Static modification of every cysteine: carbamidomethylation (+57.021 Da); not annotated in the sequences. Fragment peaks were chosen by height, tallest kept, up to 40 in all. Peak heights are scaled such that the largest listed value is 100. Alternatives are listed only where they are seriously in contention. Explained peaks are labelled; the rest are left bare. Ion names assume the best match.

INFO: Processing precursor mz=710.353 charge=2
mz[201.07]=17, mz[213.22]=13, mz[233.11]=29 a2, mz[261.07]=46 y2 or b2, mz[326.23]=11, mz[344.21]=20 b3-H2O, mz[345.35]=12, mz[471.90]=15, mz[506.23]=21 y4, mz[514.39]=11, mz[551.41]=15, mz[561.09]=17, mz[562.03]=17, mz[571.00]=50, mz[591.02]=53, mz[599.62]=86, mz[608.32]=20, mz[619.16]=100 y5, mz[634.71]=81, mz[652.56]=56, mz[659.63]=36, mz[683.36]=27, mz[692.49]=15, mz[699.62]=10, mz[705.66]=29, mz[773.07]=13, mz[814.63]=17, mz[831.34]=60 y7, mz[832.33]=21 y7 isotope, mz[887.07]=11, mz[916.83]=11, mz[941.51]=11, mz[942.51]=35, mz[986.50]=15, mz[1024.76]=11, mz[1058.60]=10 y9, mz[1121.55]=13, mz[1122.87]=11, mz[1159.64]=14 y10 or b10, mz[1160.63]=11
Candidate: M[Oxidation]LTVQPDLMNNK (99%)
Elemental formula: C59H102N16O20S2
Calculated mass: 1418.6898 Da
Matched intensity: 30%
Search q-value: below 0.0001
Order taken from the database: M1-T3, V4-Q5, P6-D7, M9-K12

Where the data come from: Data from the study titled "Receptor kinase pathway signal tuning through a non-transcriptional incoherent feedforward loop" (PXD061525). The sample is from Arabidopsis thaliana. The study asks how CLE45 peptide signalling through the receptor kinase BAM3 regulates its downstream effector MAKR5 in Arabidopsis vascular development. MAKR5-GFP was immunoprecipitated from wild-type or bam3-2 backgrounds after mock or CLE45 treatment in three experiments (roots, seedlings, VISUAL-assay cotyledons). Interactors and MAKR5 phosphorylation were analysed by LC-MS/MS. Recorded for this sample: treatment: CLE45 peptide; material: roots; dose: 20 nM; time: 3 h treatment; extract: anti-GFP immunoprecipitate, gel lane 15-250 kDa. Cleavage enzyme: trypsin. MS instrument: Orbitrap Fusion. Low-resolution MS/MS; allow 0.5 m/z on fragment masses.